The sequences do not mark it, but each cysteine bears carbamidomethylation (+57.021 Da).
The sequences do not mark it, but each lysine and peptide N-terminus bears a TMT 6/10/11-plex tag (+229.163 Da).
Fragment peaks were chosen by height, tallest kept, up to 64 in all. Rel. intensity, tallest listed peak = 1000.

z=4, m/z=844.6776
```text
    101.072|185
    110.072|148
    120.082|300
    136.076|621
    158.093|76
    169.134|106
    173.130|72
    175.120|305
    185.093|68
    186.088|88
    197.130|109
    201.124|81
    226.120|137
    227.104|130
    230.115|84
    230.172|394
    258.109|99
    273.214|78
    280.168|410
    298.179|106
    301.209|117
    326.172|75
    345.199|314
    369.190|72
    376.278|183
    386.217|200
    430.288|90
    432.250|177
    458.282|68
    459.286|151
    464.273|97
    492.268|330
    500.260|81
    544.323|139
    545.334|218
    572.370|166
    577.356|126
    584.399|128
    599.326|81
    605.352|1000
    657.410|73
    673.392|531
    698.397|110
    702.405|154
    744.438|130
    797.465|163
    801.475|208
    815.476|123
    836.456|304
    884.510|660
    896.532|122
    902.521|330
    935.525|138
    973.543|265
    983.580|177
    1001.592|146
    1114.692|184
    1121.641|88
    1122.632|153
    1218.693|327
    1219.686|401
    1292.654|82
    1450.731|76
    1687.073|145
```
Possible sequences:
1. AMLQYVGDNAGQFTTEYGNISAASIGAIQR (confidence 90%)
Modified residues: only the fixed ones | Matched intensity: 36% | Bond coverage: 13 of 29 | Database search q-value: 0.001 | Protein match: DUF853 domain-containing protein (H16_A0917, Q0KD58) | Organism: Cupriavidus necator | Neutral mass: 3374.681 Da | Residues whose order the peaks leave open: G7-A10, G11-I20, S21-A22, G26-Q29
Ions assigned: 136.076 = imm Y; 673.392 = b4; 230.172 = tag ion; 175.120 = y1; 836.456 = b5; 120.082 = imm F; 973.543 = y10; 545.334 = b3; 101.072 = imm Q; 432.250 = b2; 797.465 = y8-H2O; 544.323 = y5; 935.525 = b6; 744.438 = y7; 815.476 = y8; 301.209 = b1; 230.115 = internal SAA; 1292.654 = b10; 273.214 = a1; 158.093 = y1-NH3; 657.410 = y6

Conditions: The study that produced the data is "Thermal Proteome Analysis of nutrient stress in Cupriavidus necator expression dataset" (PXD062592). The sample was sourced from Cupriavidus necator H16. Sample conditions: strain: H16; material: cells. Digested with trypsin. Acquisition instrument: Q Exactive. Fragment m/z values are singly charged equivalents where a charge could be assigned, and as recorded otherwise.